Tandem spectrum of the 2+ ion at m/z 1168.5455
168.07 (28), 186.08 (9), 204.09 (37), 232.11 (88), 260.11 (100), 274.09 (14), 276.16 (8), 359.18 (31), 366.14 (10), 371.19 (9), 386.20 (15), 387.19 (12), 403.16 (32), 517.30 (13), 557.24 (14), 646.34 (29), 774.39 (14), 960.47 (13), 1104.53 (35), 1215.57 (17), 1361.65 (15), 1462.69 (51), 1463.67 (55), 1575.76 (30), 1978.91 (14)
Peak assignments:
276.16	y2 +EK
517.30	y4 +IQ
646.34	y5 +E
774.39	y6 +Q
960.47	y7 +W
1104.53	y9 +GS
1361.65	y11 +EQ
1462.69	y12 +T
1575.76	y13 +I
260.11	b2 +C(cam)V
359.18	b3 +V
386.20	y3-H2O
387.19	y3-NH3
1215.57	y10-NH3
557.24	b5-H2O
232.11	a2
371.19	internal QEI
403.16	internal SEW
Possible sequences:
#1 C(cam)VVSEWITEQGSWQEIQEK: 99%
Modifications: carbamidomethylation on C1
Monoisotopic mass: 2335.0791 Da
Mass error: -1.1 ppm
Explained intensity: 76%
Bond coverage: 11 of 18
Taxon: Mus musculus
Order not fixed by the main ion series: C1-V2, S4-W6, E9-Q10, G11-S12, I16-Q17, E18-K19

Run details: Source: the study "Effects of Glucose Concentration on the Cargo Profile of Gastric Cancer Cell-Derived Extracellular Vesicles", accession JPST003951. In terms of species, the sample is from Mus musculus. Sample conditions: strain: GAN-KP gastric cancer cells; material: extracellular vesicles from conditioned medium. The proteins had been digested by trypsin. Data acquired on Q Exactive.